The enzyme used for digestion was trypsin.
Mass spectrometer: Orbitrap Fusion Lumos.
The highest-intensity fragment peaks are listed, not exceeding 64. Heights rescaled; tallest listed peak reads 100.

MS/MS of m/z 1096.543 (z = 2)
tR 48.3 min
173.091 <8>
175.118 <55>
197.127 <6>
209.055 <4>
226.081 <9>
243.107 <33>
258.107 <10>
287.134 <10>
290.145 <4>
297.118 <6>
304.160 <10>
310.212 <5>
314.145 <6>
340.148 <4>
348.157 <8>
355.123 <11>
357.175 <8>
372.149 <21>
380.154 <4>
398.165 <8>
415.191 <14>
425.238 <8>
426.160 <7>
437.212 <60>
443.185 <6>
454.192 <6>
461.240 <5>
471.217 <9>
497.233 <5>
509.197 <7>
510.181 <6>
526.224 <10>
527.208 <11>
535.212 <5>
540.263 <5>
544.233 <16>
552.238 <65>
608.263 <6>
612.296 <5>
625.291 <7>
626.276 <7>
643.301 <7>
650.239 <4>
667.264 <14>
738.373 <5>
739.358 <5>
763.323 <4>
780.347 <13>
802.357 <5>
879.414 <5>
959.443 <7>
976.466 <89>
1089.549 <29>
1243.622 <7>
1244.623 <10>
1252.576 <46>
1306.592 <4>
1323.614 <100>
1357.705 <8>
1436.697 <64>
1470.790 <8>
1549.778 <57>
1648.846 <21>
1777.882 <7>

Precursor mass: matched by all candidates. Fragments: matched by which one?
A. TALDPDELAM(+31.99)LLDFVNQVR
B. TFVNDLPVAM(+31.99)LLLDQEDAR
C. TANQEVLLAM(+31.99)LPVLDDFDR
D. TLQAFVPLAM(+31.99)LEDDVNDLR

Option: C; peptide: TANQEVLLAM(+31.99)LPVLDDFDR. Ion types: b and y; matched: 2 for A, 1 for B, 20 for C and 2 for D.

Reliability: 90%
Peak identities: 175.118 -> y1, 290.145 -> y2, 437.212 -> y3, 552.238 -> y4, 667.264 -> y5, 780.347 -> y6, 879.414 -> y7, 976.466 -> y8, 1089.549 -> y9, 1252.576 -> y10, 1323.614 -> y11, 1436.697 -> y12, 1549.778 -> y13, 1648.846 -> y14, 1777.882 -> y15, 173.091 -> b2, 287.134 -> b3, 415.191 -> b4, 544.233 -> b5, 643.301 -> b6, 535.212 -> y4-NH3, 650.239 -> y5-NH3, 763.323 -> y6-NH3, 959.443 -> y8-NH3, 1306.592 -> y11-NH3, 398.165 -> b4-NH3, 526.224 -> b5-H2O, 527.208 -> b5-NH3, 625.291 -> b6-H2O, 626.276 -> b6-NH3, 738.373 -> b7-H2O, 739.358 -> b7-NH3, 197.127 -> int. PV, 243.107 -> int. NQ, 258.107 -> int. QE, 310.212 -> int. LPV, 314.145 -> int. ANQ, 348.157 -> int. LAM(+31.99), 357.175 -> int. QEV, 372.149 -> int. NQE, 425.238 -> int. PVLD, 443.185 -> int. ANQE, 461.240 -> int. LLAM(+31.99), 471.217 -> int. NQEV, 540.263 -> int. PVLDD